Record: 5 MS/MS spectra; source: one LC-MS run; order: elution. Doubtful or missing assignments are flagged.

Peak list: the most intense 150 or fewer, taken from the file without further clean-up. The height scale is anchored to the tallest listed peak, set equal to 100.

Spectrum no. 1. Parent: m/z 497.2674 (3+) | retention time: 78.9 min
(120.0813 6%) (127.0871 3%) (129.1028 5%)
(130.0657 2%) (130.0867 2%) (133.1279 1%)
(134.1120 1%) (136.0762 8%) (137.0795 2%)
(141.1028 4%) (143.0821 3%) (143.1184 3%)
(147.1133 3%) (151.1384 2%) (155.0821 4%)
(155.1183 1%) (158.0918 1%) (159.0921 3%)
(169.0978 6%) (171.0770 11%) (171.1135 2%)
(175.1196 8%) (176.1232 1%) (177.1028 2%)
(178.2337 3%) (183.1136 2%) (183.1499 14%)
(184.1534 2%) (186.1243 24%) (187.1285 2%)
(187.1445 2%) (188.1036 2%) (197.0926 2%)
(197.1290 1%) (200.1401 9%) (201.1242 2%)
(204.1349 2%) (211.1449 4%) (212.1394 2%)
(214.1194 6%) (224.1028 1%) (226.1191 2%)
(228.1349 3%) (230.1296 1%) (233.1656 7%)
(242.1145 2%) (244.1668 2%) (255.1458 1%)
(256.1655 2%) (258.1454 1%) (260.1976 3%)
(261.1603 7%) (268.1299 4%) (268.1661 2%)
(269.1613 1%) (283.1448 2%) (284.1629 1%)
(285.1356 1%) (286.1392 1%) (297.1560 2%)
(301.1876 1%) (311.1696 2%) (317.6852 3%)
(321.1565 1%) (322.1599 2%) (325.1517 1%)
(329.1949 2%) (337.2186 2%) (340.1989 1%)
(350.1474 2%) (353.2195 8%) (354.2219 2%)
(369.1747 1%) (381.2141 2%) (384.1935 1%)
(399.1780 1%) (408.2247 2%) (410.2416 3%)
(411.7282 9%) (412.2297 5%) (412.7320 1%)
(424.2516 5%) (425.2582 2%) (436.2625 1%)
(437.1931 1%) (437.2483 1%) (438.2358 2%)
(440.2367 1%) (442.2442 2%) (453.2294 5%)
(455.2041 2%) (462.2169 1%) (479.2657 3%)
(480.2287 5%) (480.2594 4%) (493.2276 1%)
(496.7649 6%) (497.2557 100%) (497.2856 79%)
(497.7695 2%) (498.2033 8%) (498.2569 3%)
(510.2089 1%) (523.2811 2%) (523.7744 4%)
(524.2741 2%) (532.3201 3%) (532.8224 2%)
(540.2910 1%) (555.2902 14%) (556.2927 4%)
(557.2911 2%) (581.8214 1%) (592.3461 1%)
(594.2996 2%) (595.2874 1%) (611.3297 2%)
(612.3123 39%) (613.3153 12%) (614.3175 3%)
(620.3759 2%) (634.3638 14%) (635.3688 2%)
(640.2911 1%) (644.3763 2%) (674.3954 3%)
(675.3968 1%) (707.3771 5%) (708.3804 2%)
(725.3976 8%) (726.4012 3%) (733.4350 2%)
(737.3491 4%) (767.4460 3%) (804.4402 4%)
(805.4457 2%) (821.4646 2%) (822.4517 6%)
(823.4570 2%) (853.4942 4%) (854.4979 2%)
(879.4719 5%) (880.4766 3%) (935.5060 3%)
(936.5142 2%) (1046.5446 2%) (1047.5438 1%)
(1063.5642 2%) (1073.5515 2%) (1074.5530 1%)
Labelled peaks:
m/z 151.1384: y1 +K[Label:2H(4)]
m/z 337.2186: y2 +W
m/z 424.2516: y3 +S
m/z 674.3954: y5 +HI
m/z 821.4646: y6 +F
m/z 935.5060: y7 +N
m/z 1063.5642: y8 +Q
m/z 581.8214: y9++ +V
m/z 214.1194: b2 +NV
m/z 555.2902: b5 +NVQ
m/z 133.1279: y1-H2O
m/z 134.1120: y1-NH3
m/z 804.4402: y6-NH3
m/z 1046.5446: y8-NH3
m/z 523.2811: y8-H2O++
m/z 523.7744: y8-NH3++
m/z 197.0926: b2-NH3
m/z 186.1243: a2
m/z 399.1780: int NFH
m/z 120.0813: F immonium
m/z 159.0921: W immonium
m/z 187.1285: a2 isotope
m/z 425.2582: y3 isotope
m/z 524.2741: y8-NH3++ isotope
m/z 556.2927: b5 isotope
m/z 557.2911: b5 2nd isotope
m/z 675.3968: y5 isotope
m/z 805.4457: y6-NH3 isotope
m/z 936.5142: y7 isotope
m/z 1047.5438: y8-NH3 isotope
Best candidate: NVNVQNFHISWK[Label:2H(4)]
Match confidence: confident
Could also be: nothing close
Formula: C68H96[2H]4N20O18; Error: +1.9 ppm; Explained intensity: 16%; Residues whose order the peaks leave open: N1-V2, H8-I9

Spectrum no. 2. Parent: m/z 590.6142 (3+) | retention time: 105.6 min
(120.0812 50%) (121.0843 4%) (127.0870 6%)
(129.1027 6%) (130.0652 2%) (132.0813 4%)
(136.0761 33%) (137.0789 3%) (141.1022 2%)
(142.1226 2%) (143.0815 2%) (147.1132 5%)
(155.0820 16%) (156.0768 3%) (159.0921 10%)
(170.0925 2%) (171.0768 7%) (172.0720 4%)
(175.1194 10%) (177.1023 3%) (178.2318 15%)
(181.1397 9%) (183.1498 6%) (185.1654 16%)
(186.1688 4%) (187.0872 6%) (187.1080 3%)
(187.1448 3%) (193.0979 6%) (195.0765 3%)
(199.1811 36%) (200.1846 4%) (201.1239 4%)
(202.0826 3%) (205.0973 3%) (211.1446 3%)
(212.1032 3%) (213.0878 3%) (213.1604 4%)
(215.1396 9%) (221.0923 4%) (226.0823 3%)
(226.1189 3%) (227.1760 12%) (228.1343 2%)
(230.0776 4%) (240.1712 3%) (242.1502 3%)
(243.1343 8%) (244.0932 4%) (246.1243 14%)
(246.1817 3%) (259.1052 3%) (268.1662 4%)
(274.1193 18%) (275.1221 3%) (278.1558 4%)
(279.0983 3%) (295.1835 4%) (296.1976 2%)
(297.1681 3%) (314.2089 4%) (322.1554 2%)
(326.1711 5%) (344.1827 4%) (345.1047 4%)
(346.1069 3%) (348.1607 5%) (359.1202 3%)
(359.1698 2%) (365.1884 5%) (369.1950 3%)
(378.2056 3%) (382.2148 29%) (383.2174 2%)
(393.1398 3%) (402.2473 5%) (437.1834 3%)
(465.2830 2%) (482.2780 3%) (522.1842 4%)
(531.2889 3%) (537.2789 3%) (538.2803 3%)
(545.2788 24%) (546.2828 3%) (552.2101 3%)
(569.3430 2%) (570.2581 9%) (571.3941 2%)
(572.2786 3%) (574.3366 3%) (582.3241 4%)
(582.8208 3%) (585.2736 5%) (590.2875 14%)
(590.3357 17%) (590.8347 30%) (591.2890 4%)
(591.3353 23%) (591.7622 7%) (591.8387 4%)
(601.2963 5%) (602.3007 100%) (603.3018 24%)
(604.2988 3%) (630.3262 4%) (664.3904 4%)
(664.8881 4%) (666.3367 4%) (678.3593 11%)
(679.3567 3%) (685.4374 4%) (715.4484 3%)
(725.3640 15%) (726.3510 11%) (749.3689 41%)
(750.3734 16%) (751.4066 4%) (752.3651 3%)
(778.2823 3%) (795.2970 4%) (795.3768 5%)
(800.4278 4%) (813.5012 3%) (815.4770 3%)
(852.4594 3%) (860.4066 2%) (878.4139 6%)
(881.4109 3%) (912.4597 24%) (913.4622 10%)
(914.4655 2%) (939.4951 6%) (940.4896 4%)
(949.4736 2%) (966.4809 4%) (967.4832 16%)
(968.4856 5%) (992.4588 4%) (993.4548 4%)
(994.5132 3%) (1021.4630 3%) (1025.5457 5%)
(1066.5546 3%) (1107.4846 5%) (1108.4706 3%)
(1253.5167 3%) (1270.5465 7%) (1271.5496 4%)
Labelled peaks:
m/z 181.1397: y1 +R[Label:13C(6)]
m/z 295.1835: y2 +N
m/z 382.2148: y3 +S
m/z 545.2788: y4 +Y
m/z 602.3007: y5 +G
m/z 749.3689: y6 +F
m/z 878.4139: y7 +E
m/z 992.4588: y8 +N
m/z 1107.4846: y9 +D
m/z 1270.5465: y10 +Y
m/z 227.1760: b2 +LI
m/z 314.2089: b3 +S
m/z 1021.4630: b8
m/z 278.1558: y2-NH3
m/z 365.1884: y3-NH3
m/z 585.2736: y5-NH3
m/z 860.4066: y7-H2O
m/z 1253.5167: y10-NH3
m/z 296.1976: b3-H2O
m/z 482.2780: b4-H2O
m/z 199.1811: a2
m/z 177.1023: int FG-CO
m/z 193.0979: int GY-CO
m/z 201.1239: int IS
m/z 202.0826: int SN
m/z 205.0973: int FG
m/z 221.0923: int GY
m/z 226.0823: int NE-H2O
m/z 230.0776: int DN
m/z 244.0932: int NE
m/z 246.1243: int SW-CO
m/z 274.1193: int SW
m/z 279.0983: int YD
m/z 359.1202: int DNE
m/z 393.1398: int YDN
m/z 437.1834: int SWY
m/z 522.1842: int YDNE
m/z 552.2101: int SWYD
m/z 120.0812: F immonium
m/z 136.0761: Y immonium
m/z 159.0921: W immonium
m/z 121.0843: F immonium isotope
m/z 137.0789: Y immonium isotope
m/z 200.1846: a2 isotope
m/z 275.1221: int SW isotope
m/z 383.2174: y3 isotope
m/z 546.2828: y4 isotope
m/z 603.3018: y5 isotope
m/z 750.3734: y6 isotope
m/z 993.4548: y8 isotope
m/z 1271.5496: y10 isotope
Best candidate: LISWYDNEFGYSNR[Label:13C(6)]
Match confidence: confident
Could also be: nothing close
Formula: C75[13C]6H110N20O25; Error: +3.1 ppm; Explained intensity: 50%; Residues whose order the peaks leave open: none

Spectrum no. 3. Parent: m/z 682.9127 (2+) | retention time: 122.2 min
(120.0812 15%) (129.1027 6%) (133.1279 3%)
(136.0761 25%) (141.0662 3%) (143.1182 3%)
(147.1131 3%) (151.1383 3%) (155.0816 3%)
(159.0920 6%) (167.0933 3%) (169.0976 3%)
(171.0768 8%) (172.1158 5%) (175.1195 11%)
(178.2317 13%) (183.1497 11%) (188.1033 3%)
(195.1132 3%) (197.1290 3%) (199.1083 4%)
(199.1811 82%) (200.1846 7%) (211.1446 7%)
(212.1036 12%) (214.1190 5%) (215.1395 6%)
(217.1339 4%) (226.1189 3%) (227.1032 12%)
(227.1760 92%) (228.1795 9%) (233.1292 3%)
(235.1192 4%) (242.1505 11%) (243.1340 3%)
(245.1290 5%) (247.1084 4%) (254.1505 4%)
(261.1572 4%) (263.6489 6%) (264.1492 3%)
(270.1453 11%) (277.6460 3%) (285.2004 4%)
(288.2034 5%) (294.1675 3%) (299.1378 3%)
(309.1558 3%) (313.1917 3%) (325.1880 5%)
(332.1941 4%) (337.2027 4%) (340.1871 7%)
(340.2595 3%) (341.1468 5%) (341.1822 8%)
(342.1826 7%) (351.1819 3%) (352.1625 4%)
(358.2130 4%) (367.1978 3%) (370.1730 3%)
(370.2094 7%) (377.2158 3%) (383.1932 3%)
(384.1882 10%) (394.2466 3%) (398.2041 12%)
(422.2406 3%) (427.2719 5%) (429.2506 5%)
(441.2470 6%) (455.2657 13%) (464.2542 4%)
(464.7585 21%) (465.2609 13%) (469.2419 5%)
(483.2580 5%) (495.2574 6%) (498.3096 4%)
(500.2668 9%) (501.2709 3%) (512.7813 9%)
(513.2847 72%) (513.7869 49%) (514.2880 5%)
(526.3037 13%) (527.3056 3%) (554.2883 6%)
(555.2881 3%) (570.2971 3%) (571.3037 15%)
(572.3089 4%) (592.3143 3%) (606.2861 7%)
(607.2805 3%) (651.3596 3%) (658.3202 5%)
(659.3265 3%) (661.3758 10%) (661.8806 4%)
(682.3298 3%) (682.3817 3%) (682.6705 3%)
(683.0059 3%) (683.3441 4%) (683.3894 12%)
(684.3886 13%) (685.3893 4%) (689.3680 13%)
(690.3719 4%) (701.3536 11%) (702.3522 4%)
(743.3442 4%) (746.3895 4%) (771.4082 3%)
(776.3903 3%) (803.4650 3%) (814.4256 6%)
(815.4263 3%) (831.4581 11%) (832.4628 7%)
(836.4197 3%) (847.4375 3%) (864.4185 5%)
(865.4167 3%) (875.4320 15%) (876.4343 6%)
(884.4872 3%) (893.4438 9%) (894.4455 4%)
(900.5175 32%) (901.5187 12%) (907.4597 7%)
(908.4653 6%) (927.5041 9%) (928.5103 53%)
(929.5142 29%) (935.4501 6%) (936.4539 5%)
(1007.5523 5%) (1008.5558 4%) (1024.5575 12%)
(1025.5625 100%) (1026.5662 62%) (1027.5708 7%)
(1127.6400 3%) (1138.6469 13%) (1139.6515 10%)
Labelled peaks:
m/z 151.1383: y1 +K[Label:2H(4)]
m/z 337.2027: y3 +GE
m/z 500.2668: y4 +Y
m/z 571.3037: y5 +A
m/z 831.4581: y7 +FL
m/z 928.5103: y8 +P
m/z 464.7585: y8++
m/z 1025.5625: y9 +P
m/z 513.2847: y9++
m/z 1138.6469: y10 +I
m/z 227.1760: b2 +II
m/z 340.2595: b3 +I
m/z 133.1279: y1-H2O
m/z 814.4256: y7-NH3
m/z 1007.5523: y9-H2O
m/z 199.1811: a2
m/z 183.1497: int IP-CO
m/z 195.1132: int PP
m/z 211.1446: int IP
m/z 217.1339: int PF-CO
m/z 245.1290: int PF
m/z 342.1826: int PPF
m/z 358.2130: int PFL
m/z 429.2506: int PFLA
m/z 455.2657: int IPPF
m/z 495.2574: int FLAY
m/z 526.3037: int PPFLA
m/z 592.3143: int PFLAY
m/z 689.3680: int PPFLAY
m/z 120.0812: F immonium
m/z 136.0761: Y immonium
m/z 200.1846: a2 isotope
m/z 228.1795: b2 isotope
m/z 465.2609: y8++ isotope
m/z 501.2709: y4 isotope
m/z 513.7869: y9++ isotope
m/z 514.2880: y9++ 2nd isotope
m/z 527.3056: int PPFLA isotope
m/z 572.3089: y5 isotope
m/z 690.3719: int PPFLAY isotope
m/z 815.4263: y7-NH3 isotope
m/z 832.4628: y7 isotope
m/z 929.5142: y8 isotope
m/z 1008.5558: y9-H2O isotope
m/z 1026.5662: y9 isotope
m/z 1027.5708: y9 2nd isotope
m/z 1139.6515: y10 isotope
Best candidate: IIIPPFLAYGEK[Label:2H(4)]
Match confidence: confident
Could also be: nothing close
Formula: C68H101[2H]4N13O16; Error: +4.0 ppm; Explained intensity: 59%; Residues whose order the peaks leave open: F6-L7, G10-E11

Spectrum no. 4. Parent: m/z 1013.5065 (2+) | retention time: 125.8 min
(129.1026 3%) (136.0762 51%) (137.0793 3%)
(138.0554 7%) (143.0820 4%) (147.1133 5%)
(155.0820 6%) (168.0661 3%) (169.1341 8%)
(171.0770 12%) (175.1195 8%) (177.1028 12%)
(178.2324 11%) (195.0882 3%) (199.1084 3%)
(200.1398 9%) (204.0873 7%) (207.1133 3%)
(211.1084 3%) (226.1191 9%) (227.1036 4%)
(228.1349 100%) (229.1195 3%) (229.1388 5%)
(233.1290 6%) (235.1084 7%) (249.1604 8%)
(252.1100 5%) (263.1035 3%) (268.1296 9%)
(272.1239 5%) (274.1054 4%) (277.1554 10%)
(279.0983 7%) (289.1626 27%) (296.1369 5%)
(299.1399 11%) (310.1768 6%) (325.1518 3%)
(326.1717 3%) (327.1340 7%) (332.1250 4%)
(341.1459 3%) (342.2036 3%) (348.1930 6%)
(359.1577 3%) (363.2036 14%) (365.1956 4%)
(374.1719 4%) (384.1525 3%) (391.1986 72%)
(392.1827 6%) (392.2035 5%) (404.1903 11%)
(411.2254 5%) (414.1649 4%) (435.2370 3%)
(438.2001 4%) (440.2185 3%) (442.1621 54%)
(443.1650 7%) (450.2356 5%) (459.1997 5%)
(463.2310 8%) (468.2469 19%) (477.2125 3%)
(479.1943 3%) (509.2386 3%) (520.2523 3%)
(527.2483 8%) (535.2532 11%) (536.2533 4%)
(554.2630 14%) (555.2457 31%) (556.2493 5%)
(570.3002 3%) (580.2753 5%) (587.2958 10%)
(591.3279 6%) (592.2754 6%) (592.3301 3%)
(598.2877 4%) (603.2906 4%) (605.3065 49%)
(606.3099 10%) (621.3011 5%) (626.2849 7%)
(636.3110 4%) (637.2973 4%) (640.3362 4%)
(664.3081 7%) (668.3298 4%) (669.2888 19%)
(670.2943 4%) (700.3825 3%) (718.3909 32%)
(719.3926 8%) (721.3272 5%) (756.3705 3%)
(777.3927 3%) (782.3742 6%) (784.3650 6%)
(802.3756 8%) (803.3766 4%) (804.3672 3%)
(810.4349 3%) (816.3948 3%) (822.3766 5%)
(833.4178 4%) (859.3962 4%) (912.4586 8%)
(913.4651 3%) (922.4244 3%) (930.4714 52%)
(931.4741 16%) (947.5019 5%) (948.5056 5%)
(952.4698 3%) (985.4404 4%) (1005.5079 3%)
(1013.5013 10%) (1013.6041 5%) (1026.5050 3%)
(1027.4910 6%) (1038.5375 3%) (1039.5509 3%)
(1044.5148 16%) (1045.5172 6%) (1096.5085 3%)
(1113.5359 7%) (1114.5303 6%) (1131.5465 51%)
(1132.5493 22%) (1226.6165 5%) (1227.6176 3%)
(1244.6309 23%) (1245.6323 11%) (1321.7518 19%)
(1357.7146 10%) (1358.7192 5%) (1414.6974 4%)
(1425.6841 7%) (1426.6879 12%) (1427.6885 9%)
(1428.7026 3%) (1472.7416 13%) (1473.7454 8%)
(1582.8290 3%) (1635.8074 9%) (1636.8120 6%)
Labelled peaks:
m/z 147.1133: y1 +K
m/z 310.1768: y2 +Y
m/z 411.2254: y3 +T
m/z 468.2469: y4 +G
m/z 605.3065: y5 +H
m/z 718.3909: y6 +I
m/z 833.4178: y7 +D
m/z 930.4714: y8 +P
m/z 1044.5148: y9 +N
m/z 1131.5465: y10 +S
m/z 1244.6309: y11 +I
m/z 1357.7146: y12 +L
m/z 1472.7416: y13 +D
m/z 1635.8074: y14 +Y
m/z 228.1349: b2 +[Carbamyl]-AL
m/z 391.1986: b3 +Y
m/z 554.2630: b4 +Y
m/z 669.2888: b5 +D
m/z 782.3742: b6 +L
m/z 129.1026: y1-H2O
m/z 450.2356: y4-H2O
m/z 587.2958: y5-H2O
m/z 700.3825: y6-H2O
m/z 816.3948: y7-NH3
m/z 912.4586: y8-H2O
m/z 1026.5050: y9-H2O
m/z 1027.4910: y9-NH3
m/z 1113.5359: y10-H2O
m/z 1226.6165: y11-H2O
m/z 200.1398: a2
m/z 363.2036: a3
m/z 1013.5013: parent++
m/z 195.0882: int HG
m/z 229.1195: int DL
m/z 249.1604: int LY-CO
m/z 277.1554: int LY
m/z 279.0983: int YD
m/z 296.1369: int HGT
m/z 299.1399: int YY-CO
m/z 326.1717: int PDI
m/z 327.1340: int YY
m/z 342.2036: int DLI
m/z 392.1827: int YDL
m/z 414.1649: int SNPD
m/z 440.2185: int LYY
m/z 442.1621: int YYD
m/z 459.1997: int HGTY
m/z 463.2310: int PDIH
m/z 520.2523: int PDIHG
m/z 555.2457: int LYYD
m/z 621.3011: int PDIHGT
m/z 136.0762: Y immonium
m/z 137.0793: Y immonium isotope
m/z 229.1388: b2 isotope
m/z 392.2035: b3 isotope
m/z 443.1650: int YYD isotope
m/z 556.2493: int LYYD isotope
m/z 606.3099: y5 isotope
m/z 670.2943: b5 isotope
m/z 719.3926: y6 isotope
m/z 913.4651: y8-H2O isotope
m/z 931.4741: y8 isotope
m/z 1045.5172: y9 isotope
m/z 1114.5303: y10-H2O isotope
m/z 1132.5493: y10 isotope
m/z 1227.6176: y11-H2O isotope
m/z 1245.6323: y11 isotope
m/z 1358.7192: y12 isotope
m/z 1473.7454: y13 isotope
m/z 1636.8120: y14 isotope
Best candidate: [Carbamyl]-ALYYDLISNPDIHGTYK
Match confidence: fairly confident
Could also be: nothing close
Formula: C93H136N22O29; Error: +7.0 ppm; Explained intensity: 68%; Residues whose order the peaks leave open: A1-L2

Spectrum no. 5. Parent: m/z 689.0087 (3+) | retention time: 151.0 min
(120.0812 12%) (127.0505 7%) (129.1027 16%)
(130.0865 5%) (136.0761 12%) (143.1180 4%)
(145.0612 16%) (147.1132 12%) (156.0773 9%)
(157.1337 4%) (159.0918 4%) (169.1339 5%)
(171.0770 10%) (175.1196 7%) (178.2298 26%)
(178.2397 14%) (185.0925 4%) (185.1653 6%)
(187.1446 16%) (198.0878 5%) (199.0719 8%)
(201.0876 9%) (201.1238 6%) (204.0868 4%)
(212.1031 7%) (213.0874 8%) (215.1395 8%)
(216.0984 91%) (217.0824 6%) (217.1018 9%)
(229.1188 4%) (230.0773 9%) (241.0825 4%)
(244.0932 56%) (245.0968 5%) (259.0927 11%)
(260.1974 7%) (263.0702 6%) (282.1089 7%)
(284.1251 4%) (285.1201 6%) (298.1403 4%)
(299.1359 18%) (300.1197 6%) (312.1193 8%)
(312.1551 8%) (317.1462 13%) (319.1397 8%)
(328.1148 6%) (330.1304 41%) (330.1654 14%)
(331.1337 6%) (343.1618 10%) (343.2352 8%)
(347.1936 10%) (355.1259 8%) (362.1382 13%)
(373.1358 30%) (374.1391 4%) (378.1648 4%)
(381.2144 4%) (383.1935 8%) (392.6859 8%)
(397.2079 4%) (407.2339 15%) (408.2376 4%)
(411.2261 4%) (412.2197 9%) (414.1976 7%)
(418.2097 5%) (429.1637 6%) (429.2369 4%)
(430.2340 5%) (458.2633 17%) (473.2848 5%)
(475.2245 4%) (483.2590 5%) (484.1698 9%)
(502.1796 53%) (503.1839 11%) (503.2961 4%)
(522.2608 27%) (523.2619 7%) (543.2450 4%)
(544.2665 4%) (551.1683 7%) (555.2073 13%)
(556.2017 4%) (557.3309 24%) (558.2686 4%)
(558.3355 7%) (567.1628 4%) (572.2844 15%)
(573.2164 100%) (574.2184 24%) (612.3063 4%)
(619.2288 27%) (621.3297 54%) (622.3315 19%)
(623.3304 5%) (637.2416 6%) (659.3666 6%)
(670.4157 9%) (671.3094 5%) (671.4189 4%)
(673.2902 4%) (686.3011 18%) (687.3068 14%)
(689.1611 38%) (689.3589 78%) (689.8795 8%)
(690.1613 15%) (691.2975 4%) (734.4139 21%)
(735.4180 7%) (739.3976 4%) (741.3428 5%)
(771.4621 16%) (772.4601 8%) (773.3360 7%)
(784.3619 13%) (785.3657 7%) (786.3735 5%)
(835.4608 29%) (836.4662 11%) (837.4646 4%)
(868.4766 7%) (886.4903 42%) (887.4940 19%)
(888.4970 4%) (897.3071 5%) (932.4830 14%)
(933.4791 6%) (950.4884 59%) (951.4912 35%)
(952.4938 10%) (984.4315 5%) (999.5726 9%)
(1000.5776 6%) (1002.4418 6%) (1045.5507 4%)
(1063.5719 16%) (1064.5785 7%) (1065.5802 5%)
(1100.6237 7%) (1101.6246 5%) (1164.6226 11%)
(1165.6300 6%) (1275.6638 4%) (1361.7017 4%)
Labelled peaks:
m/z 147.1132: y1 +K
m/z 260.1974: y2 +I
m/z 407.2339: y3 +M[Oxidation]
m/z 522.2608: y4 +D
m/z 621.3297: y5 +V
m/z 734.4139: y6 +I
m/z 835.4608: y7 +T
m/z 950.4884: y8 +D
m/z 1063.5719: y9 +I
m/z 1164.6226: y10 +T
m/z 244.0932: b2 +[Carbamidomethyl]-DA
m/z 373.1358: b3 +E
m/z 502.1796: b4 +E
m/z 573.2164: b5 +A
m/z 686.3011: b6 +I
m/z 773.3360: b7 +S
m/z 1002.4418: b9 +QT
m/z 129.1027: y1-H2O
m/z 130.0865: y1-NH3
m/z 343.2352: y3-CH4SO
m/z 458.2633: y4-CH4SO
m/z 557.3309: y5-CH4SO
m/z 670.4157: y6-CH4SO
m/z 771.4621: y7-CH4SO
m/z 886.4903: y8-CH4SO
m/z 932.4830: y8-H2O
m/z 999.5726: y9-CH4SO
m/z 1100.6237: y10-CH4SO
m/z 1275.6638: y11-NH3
m/z 1361.7017: y12-H2O
m/z 355.1259: b3-H2O
m/z 484.1698: b4-H2O
m/z 555.2073: b5-H2O
m/z 984.4315: b9-H2O
m/z 145.0612: a1
m/z 216.0984: a2
m/z 187.1446: int TI-CO
m/z 199.0719: int DT-H2O
m/z 201.0876: int AE
m/z 201.1238: int IS
m/z 215.1395: int TI
m/z 217.0824: int DT
m/z 229.1188: int ID
m/z 241.0825: int EE-H2O
m/z 259.0927: int EE
m/z 263.0702: int DM[Oxidation]
m/z 299.1359: int SQT-H2O
m/z 312.1193: int AEE-H2O
m/z 312.1551: int TID-H2O
m/z 317.1462: int SQT
m/z 330.1304: int AEE
m/z 330.1654: int TID
m/z 362.1382: int VDM[Oxidation]
m/z 429.2369: int DTIV
m/z 430.2340: int ISQT
m/z 475.2245: int IVDM[Oxidation]
m/z 217.1018: a2 isotope
m/z 245.0968: b2 isotope
m/z 331.1337: int AEE isotope
m/z 374.1391: b3 isotope
m/z 408.2376: y3 isotope
m/z 503.1839: b4 isotope
m/z 523.2619: y4 isotope
m/z 558.3355: y5-CH4SO isotope
m/z 574.2184: b5 isotope
m/z 622.3315: y5 isotope
m/z 623.3304: y5 2nd isotope
m/z 671.4189: y6-CH4SO isotope
m/z 687.3068: b6 isotope
m/z 735.4180: y6 isotope
m/z 772.4601: y7-CH4SO isotope
m/z 836.4662: y7 isotope
m/z 837.4646: y7 2nd isotope
m/z 887.4940: y8-CH4SO isotope
m/z 888.4970: y8-CH4SO 2nd isotope
m/z 933.4791: y8-H2O isotope
m/z 951.4912: y8 isotope
m/z 952.4938: y8 2nd isotope
m/z 1000.5776: y9-CH4SO isotope
m/z 1064.5785: y9 isotope
m/z 1065.5802: y9 2nd isotope
m/z 1101.6246: y10-CH4SO isotope
m/z 1165.6300: y10 isotope
Best candidate: [Carbamidomethyl]-DAEEAISQTIDTIVDM[Oxidation]IK
Match confidence: leaning
Could also be: D[Carbamidomethyl]AEEAISQTIDTIVDM[Oxidation]IK (doubtful)

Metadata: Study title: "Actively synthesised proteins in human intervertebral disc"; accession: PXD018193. This sample is of Homo sapiens origin. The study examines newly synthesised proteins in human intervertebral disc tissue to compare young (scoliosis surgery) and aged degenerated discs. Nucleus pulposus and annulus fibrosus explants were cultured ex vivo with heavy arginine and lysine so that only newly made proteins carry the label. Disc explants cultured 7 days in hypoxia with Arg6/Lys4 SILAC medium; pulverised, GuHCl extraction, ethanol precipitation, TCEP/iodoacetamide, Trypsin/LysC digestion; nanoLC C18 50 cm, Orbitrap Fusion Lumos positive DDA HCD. Experimental condition: material: annulus fibrosus; clinical group: adolescent idiopathic scoliosis (young, non-degenerated); treatment: ex vivo explant culture with heavy arginine and lysine in hypoxia (1% oxygen); time: 7 days; medium: arginine- and lysine-free alpha-MEM with 10% dialysed FBS, Arg6 and Lys4. Enzymatic digestion was performed using trypsin. Mass spectrometer Orbitrap Fusion Lumos, fragmentation HCD.